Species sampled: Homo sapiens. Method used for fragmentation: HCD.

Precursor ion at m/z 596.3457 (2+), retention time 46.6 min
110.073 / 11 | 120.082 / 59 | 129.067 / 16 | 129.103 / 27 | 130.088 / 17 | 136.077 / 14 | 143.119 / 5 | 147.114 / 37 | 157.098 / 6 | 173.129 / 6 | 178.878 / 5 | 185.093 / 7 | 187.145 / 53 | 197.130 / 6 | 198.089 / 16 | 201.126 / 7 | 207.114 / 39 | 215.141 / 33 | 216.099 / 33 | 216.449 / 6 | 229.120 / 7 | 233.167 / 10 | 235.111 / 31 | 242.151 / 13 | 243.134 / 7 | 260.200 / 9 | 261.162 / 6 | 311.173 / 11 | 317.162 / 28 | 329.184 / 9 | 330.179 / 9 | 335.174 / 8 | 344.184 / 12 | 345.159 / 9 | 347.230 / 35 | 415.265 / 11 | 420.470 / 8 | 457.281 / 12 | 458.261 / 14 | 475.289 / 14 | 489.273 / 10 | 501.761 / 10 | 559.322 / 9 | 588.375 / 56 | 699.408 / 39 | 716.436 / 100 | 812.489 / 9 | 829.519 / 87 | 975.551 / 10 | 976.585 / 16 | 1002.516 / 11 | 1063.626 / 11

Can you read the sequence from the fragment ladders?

The precursor's neutral mass is 1190.677 Da, given m/z 596.3457 and charge 2+.

y series, read from the C-terminus, beginning at water plus a proton (19.018):
y1 147.114: +128.096 = K
y2 260.200: +113.086 = L/I
y3 347.230: +87.030 = S
y4 475.289: +128.059 = Q
y5 588.375: +113.086 = L/I
y6 716.436: +128.061 = Q
y7 829.519: +113.083 = L/I
y8 976.585: +147.066 = F
y9 1063.626: +87.041 = S
From the final y ion to the whole peptide (MH+): 128.06 = a mass that would fit Q, or A + G

With a proton (1.007) as the starting point, the b ladder from the N-terminus reads:
b ion 129.067: +128.060 = a mass that would fit Q, or A + G
b ion 216.099: +87.032 = S

These steps get as far as (128.060 Da)SFLQLQSLK, leaving the gaps open. Each L may be isoleucine.

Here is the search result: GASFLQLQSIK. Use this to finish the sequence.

The gap of 128.060 is GA, calculated 128.059.
Its calculated mass is 1190.666 Da, and the precursor gives 1190.677.

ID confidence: 0.99
Matched peaks: 120.082 [immonium F] | 129.067 [b2] | 129.103 [y1-H2O] | 130.088 [y1-NH3] | 147.114 [y1] | 173.129 [int SI-CO] | 198.089 [b3-H2O] | 201.126 [int SI] | 207.114 [int SF-CO] | 216.099 [b3] | 233.167 [int FL-CO] | 235.111 [int SF] | 242.151 [int LQ] | 260.200 [y2] | 261.162 [int FL] | 311.173 [int LQS-H2O] | 329.184 [int LQS] | 345.159 [b4-H2O] | 347.230 [y3] | 415.265 [y7²⁺] | 457.281 [y4-H2O] | 458.261 [y4-NH3] | 475.289 [y4] | 559.322 [y10-NH3²⁺] | 588.375 [y5] | 699.408 [y6-NH3] | 716.436 [y6] | 812.489 [y7-NH3] | 829.519 [y7] | 976.585 [y8] | 1063.626 [y9]